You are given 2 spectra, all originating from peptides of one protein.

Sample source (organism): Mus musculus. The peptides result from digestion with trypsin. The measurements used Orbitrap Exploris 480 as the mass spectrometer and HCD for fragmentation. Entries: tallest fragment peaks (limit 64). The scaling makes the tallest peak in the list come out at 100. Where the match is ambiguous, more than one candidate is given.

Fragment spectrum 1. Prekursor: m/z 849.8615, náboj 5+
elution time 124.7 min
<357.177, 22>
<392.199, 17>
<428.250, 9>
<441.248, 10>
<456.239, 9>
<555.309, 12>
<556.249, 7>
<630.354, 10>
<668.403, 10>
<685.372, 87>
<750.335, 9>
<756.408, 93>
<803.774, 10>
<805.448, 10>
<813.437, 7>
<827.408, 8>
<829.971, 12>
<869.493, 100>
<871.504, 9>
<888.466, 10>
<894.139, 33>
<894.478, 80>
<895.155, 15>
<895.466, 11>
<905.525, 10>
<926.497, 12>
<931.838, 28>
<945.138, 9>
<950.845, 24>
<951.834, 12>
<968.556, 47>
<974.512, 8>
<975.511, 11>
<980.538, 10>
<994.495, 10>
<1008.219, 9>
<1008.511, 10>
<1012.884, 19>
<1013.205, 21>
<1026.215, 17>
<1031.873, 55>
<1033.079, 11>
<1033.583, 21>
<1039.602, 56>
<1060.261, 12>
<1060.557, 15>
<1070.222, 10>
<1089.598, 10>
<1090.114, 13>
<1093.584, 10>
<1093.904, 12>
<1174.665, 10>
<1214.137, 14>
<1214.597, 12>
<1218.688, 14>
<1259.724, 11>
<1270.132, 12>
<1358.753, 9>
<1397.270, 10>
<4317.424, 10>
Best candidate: LDQVVIHVGALNVKESQELAQHAAEIGADGIAVIAPFFFK - confident
Peak annotations: {"b3": 357.177, "internal-PFF": 392.199, "a4": 428.250, "y3": 441.248, "b4": 456.239, "b5": 555.309, "b12^2+": 630.354, "b6": 668.403, "y5": 685.372, "y6": 756.408, "b22^3+": 803.774, "b7": 805.448, "y7": 869.493, "b25^3+": 894.139, "b25^3+ M+1": 894.478, "b26^3+": 931.838, "b27^3+": 950.845, "y8": 968.556, "b28^3+": 974.512, "b18^2+": 980.538, "b30^3+": 1031.873, "y9": 1039.602, "b12": 1259.724, "b13": 1358.753, "b26^2+": 1397.270}

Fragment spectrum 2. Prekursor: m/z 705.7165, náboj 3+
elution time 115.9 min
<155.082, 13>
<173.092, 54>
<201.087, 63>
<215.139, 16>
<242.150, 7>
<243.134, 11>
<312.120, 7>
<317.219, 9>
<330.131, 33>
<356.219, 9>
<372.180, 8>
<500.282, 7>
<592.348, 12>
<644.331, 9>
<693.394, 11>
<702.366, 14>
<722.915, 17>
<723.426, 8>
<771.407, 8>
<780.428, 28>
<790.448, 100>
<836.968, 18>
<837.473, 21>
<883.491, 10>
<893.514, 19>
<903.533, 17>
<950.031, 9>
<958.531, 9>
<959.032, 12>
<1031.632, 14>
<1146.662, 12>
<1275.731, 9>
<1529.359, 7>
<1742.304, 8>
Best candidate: AEELLDGIQDKIPTFQGLK - confident
Peak annotations: {"a2": 173.092, "b2": 201.087, "internal-EL-28": 215.139, "internal-IQ": 242.150, "internal-EL": 243.134, "b3-18": 312.120, "y3": 317.219, "b3": 330.131, "internal-ELL": 356.219, "internal-EEL": 372.180, "y5": 592.348, "y6": 693.394, "y13^2+": 722.915, "y14^2+": 780.428, "y7": 790.448, "y15^2+": 836.968, "y15^2+ M+1": 837.473, "y16^2+": 893.514, "y8": 903.533, "y9": 1031.632, "y10": 1146.662}

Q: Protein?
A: N-acetylneuraminate lyase (Npl, Q9DCJ9).

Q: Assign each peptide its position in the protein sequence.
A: LDQVVIHVGALNVKESQELAQHAAEIGADGIAVIAPFFFK (78-117), AEELLDGIQDKIPTFQGLK (155-173).

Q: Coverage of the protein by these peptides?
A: 18% (59 of 320 residues).